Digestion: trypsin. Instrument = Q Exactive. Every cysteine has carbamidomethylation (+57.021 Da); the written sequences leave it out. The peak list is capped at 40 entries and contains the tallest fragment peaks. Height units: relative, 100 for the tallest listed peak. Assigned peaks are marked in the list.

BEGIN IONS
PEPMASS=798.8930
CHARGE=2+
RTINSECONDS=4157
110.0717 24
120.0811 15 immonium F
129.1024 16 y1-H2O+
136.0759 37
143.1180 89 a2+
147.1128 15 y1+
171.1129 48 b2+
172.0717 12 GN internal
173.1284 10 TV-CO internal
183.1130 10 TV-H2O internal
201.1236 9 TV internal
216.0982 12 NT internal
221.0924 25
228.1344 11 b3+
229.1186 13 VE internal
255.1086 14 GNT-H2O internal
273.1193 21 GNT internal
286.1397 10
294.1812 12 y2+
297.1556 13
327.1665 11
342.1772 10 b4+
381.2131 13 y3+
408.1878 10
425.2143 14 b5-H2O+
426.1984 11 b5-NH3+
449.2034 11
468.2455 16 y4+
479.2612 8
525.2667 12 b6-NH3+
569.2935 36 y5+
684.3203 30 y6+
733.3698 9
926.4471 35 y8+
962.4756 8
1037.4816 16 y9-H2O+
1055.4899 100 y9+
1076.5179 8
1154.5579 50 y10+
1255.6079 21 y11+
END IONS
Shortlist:
1. GLGNTVEEIDTSSFK [high]
Modified residues: none; Chemical formula: C68H109N17O27; Theoretical neutral mass: 1595.7679 Da; Precursor error: +2.2 ppm; Explained intensity: 79%; Bond coverage: 12 of 14; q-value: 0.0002; Neutral mass: 1595.771 Da